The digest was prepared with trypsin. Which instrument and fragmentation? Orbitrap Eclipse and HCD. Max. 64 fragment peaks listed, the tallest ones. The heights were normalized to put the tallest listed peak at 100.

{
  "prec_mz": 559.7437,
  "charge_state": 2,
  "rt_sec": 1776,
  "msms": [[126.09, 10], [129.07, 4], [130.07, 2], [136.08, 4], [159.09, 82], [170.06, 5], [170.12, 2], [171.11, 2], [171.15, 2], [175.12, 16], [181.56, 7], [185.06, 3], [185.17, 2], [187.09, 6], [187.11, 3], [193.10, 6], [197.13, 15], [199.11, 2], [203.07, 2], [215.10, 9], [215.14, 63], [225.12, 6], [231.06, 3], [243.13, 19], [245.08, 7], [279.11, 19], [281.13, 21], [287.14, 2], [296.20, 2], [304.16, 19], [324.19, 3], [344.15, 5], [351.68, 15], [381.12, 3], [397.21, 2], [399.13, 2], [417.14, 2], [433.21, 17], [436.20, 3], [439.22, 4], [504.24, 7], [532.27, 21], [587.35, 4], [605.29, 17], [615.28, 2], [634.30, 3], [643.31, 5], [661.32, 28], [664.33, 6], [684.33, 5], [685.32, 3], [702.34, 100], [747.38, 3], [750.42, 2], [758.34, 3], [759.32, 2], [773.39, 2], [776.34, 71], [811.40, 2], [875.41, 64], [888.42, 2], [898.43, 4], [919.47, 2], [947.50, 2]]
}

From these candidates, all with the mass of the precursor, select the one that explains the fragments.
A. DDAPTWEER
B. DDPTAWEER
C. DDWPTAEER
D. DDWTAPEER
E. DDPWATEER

Choose C, DDWPTAEER. Matched ions (b and y): 5 for A, 5 for B, 10 for C, 8 for D and 6 for E.

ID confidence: firm, 99%
What each peak is:
159.09	imm W
175.12	y1
203.07	a2
231.06	b2
287.14	y2-NH3
304.16	y2
351.68	y6²⁺
399.13	b3-H2O
417.14	b3
433.21	y3
436.20	y7-NH3²⁺
504.24	y4
605.29	y5
684.33	y6-H2O
685.32	y6-NH3
702.34	y6
888.42	y7